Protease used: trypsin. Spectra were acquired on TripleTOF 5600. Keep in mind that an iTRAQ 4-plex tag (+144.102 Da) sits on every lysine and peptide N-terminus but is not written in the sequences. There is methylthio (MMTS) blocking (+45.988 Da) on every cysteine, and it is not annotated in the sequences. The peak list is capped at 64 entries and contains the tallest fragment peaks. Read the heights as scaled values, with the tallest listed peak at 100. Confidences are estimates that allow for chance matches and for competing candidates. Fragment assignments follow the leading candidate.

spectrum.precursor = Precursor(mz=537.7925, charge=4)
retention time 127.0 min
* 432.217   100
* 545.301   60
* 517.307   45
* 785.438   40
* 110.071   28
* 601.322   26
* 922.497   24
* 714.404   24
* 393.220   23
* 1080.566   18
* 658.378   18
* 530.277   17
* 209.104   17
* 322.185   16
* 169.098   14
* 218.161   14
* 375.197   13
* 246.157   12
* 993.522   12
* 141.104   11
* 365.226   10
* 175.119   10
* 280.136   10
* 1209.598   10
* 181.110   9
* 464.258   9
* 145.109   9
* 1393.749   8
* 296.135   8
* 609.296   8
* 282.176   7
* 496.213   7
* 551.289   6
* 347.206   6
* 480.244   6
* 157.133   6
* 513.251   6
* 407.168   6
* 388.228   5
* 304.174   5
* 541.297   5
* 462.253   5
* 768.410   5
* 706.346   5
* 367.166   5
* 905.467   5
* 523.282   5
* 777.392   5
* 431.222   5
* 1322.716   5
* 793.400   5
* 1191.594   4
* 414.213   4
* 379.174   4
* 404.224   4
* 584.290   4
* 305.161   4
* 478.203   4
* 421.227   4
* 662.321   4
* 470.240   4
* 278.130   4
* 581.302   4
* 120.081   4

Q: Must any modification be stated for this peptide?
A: No modifications to list.

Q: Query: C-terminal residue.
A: R, that is, arginine.

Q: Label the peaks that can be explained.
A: 175.12 y1 +R; 322.19 y2 +F; 393.22 y3 +A; 530.28 y4 +H; 601.32 y5 +A; 714.40 y6 +L; 785.44 y7 +A; 922.50 y8 +H; 993.52 y9 +A; 1080.57 y10 +S; 1209.60 y11 +E; 1322.72 y12 +L; 1393.75 y13 +A; 246.16 b1 +T; 375.20 b2 +E; 432.22 b3 +G; 545.30 b4 +I; 658.38 b5 +I; 304.17 y2-H2O; 305.16 y2-NH3; 513.25 y4-NH3; 584.29 y5-NH3; 768.41 y7-NH3; 905.47 y8-NH3; 1191.59 y11-H2O; 414.21 b3-H2O; 218.16 a1; 347.21 a2; 404.22 a3; 517.31 a4; 169.10 internal PA; 209.10 internal AH; 296.14 internal SAH; 110.07 immonium H; 120.08 immonium F; 145.11 intact tag

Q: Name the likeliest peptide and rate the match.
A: TEGIIPALESAHALAHAFR
Estimated confidence: secure, 99%
Competing matches: none

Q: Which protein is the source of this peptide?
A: Tryptophan synthase beta chain (trpB, B5EK18), residues 347 to 365.

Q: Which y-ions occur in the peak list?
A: y1, y2, y3, y4, y5, y6, y7, y8, y9, y10, y11, y12 and y13.

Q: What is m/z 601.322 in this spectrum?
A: Ion: y5. m/z: 601.322. Corresponds to the last 5 residues (AHAFR), charge 1+.